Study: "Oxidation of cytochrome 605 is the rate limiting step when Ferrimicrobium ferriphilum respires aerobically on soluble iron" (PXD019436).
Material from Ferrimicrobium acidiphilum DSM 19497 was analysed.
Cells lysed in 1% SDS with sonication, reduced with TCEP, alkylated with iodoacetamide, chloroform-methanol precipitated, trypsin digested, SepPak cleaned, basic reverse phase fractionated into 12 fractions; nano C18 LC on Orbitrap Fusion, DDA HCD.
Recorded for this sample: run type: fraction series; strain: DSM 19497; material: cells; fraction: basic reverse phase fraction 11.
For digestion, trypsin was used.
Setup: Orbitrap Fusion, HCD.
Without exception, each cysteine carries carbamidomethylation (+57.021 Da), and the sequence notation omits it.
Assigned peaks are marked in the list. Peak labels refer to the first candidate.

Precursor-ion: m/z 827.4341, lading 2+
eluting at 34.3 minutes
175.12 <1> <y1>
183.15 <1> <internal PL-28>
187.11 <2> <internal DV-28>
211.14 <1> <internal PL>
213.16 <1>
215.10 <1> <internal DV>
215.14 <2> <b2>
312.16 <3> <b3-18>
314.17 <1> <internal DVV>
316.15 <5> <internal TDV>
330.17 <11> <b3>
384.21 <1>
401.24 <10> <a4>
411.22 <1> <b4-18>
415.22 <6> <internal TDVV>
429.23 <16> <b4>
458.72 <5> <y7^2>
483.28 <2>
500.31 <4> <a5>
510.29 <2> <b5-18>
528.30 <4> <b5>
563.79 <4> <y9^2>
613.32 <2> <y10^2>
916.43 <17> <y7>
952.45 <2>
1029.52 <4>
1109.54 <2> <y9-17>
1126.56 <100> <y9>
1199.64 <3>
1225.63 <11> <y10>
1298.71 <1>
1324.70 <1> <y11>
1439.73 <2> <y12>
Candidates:
1) LTDVVPLPQQSWDR - very high
Modified residues: none; Calculated monoisotopic mass: 1652.8522 Da; Intensity explained: 94%; Bonds covered: 6 of 13; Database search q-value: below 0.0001; Protein: Bacterial extracellular solute-binding protein (FEAC_02050, A0A0D8FX36); Residues: 188-201; Species: Ferrimicrobium acidiphilum; Cleavage: one end was not made by the enzyme; Order not fixed by the main ion series: L1-T2, P6-L7, P8-D13